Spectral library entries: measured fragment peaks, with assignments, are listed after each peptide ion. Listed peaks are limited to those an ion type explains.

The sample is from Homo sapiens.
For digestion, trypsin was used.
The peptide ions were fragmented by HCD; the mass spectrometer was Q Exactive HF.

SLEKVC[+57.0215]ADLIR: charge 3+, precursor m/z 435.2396
<102.055, 1> <E immonium>
<129.113, 2> <R immonium>
<133.043, 1> <C(cam) immonium>
<173.129, 100> <a2>
<175.119, 9> <y1>
<201.123, 10> <b2>
<215.138, 2> <int LE-CO>
<229.118, 1> <int DL>
<240.134, 25> <int EK-H2O>
<243.132, 1> <int LE>
<258.145, 4> <int EK>
<260.106, 1> <int VC[+57.0215]>
<271.177, 2> <y2-NH3>
<288.203, 5> <y2>
<339.203, 6> <int EKV-H2O>
<357.212, 8> <int EKV>
<374.193, 1> <y6^2>
<401.287, 12> <y3>
<487.776, 12> <y8^2>
<516.314, 12> <y4>
<543.291, 13> <y9-H2O^2>
<552.298, 11> <y9^2>
<587.353, 13> <y5>
<608.837, 1> <y10^2>
<730.353, 1> <y6-NH3>
<747.382, 36> <y6>
<846.451, 28> <y7>
Est. probability: 0.99